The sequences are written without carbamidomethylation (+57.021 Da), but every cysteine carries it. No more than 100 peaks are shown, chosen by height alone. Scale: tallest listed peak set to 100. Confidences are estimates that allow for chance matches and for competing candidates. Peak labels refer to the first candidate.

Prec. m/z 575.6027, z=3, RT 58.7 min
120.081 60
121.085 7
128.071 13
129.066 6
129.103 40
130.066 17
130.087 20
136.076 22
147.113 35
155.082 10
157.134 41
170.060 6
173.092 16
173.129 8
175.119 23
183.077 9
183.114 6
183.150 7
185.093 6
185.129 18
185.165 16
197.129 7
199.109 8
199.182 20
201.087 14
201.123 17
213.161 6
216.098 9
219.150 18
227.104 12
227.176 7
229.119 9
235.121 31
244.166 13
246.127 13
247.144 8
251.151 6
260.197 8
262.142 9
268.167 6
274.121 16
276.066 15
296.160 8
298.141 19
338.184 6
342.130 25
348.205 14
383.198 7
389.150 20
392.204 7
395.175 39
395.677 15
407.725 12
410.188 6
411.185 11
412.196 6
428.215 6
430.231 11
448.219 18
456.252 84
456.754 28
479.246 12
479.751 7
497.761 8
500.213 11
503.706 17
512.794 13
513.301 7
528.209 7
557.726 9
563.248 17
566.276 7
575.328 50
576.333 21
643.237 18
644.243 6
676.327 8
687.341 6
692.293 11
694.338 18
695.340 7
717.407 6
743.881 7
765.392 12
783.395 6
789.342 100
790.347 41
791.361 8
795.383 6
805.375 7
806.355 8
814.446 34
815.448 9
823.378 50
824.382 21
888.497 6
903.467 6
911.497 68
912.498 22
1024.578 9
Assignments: 147.113 y1, 262.142 y2, 448.219 y3, 563.248 y4, 692.293 y5, 789.342 y6, 395.175 y6++, 235.121 b2, 348.205 b3, 479.246 b4, 566.276 b5, 694.338 b6, 823.378 b7, 412.196 b7++, 129.103 y1-H2O, 130.087 y1-NH3, 216.098 y3-NH3++, 676.327 b6-H2O, 805.375 b7-H2O, 806.355 b7-NH3, 795.383 a7, 342.130 int PED, 528.209 int PEDW, 643.237 int PEDWD, 395.677 y6++ isotope, 644.243 int PEDWD isotope, 695.340 b6 isotope, 790.347 y6 isotope, 824.382 b7 isotope
Matches:
1. PHLMSQELPEDWDK - 99%
Calculated monoisotopic mass: 1723.7876 Da | Precursor mass error: -0.8 ppm | Bond coverage: 12 of 13 | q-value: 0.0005 | Species: Homo sapiens

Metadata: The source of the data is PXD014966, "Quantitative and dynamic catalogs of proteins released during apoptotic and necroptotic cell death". Source organism: Homo sapiens. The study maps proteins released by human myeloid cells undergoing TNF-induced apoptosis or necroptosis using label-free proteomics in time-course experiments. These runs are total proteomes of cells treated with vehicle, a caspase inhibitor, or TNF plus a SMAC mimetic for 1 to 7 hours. Urea denaturation and sonication, DTT reduction, iodoacetamide alkylation, LysC/trypsin overnight digestion, C18 StageTip cleanup; label-free LC-MS/MS on Orbitrap instruments. Recorded for this sample: treatment: vehicle (DMSO); time: 7 h; method: label-free. Proteolysis: trypsin. Fragmentation technique: HCD.